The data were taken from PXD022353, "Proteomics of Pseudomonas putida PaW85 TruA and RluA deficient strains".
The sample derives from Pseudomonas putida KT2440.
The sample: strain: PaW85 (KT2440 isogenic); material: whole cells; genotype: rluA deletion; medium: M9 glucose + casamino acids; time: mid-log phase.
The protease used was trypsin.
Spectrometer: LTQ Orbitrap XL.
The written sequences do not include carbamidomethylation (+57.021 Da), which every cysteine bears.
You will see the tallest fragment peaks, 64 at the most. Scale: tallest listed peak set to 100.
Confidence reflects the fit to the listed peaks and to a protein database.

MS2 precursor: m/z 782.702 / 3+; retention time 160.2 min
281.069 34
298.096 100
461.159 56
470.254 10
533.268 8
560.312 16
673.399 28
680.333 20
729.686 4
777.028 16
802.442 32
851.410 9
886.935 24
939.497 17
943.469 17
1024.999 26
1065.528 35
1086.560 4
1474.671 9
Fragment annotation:
* 560.31 = y5
* 673.40 = y6
* 802.44 = y7
* 939.50 = y8
* 470.25 = y8++
* 1086.56 = y9
* 680.33 = y12++
* 1474.67 = y13
* 851.41 = y15++
* 886.94 = y16++
* 943.47 = y17++
* 1025.00 = y18++
* 298.10 = b2
* 461.16 = b3
* 777.03 = precursor-NH3+++
Leading candidate: CHYLANIDGSEFHELSANLR
Probability: 99%
Formula: C101H152N30O33S | Calculated mass: 2345.0859 Da | Observed mass: 2345.084 Da